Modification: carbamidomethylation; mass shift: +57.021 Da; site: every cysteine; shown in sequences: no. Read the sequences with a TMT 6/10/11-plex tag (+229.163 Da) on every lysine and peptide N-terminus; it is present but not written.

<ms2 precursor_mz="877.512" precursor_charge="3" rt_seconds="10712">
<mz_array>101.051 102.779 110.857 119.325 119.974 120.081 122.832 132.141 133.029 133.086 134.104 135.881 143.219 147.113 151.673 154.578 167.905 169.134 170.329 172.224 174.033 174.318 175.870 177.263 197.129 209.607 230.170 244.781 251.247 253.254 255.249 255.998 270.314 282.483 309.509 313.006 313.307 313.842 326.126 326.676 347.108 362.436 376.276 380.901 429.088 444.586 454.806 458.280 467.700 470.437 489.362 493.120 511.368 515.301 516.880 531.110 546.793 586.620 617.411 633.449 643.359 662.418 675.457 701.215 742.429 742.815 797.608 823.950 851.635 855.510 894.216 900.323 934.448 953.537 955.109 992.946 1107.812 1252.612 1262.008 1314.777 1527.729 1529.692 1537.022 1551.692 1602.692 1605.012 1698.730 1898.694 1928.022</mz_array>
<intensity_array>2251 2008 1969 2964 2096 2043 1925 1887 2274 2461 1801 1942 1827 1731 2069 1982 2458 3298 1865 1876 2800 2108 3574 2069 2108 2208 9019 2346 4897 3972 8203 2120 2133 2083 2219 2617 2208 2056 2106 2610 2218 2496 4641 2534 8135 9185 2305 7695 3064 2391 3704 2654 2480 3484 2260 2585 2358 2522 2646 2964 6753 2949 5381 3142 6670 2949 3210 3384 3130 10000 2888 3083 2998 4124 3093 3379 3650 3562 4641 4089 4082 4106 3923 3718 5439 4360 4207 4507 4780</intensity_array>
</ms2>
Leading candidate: LN[Deamidated]GQVLNFTVPVTDQVSVIK
Estimated confidence: 90%
From protein: Splicing factor 3A subunit 1 (A0A3Q2CEJ2) | Location: 713-732 | Species: Cyprinodon variegatus | Neutral mass: 2629.514 Da | Stretches of unproven order: L1-N2, N7-V10, P11-V16, S17-V18
Matched peaks: 855.51 b6+; 230.17 cleaved tag; 458.28 b2+; 643.36 b4+; 742.43 b5+; 675.46 y4+; 376.28 y1+; 1314.78 y10+; 489.36 y2+; 515.30 b3+; 120.08 immonium F

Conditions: The sample was obtained from Cyprinodon variegatus. Experimental condition: run type: fraction series; material: liver; sex: male; TMT mix: 5 ethinyl estradiol 100 ng/L pools and 5 solvent control (DMSO) pools; time: 7 days exposure. Protein digestion was performed with trypsin. Spectra from LTQ Orbitrap Elite.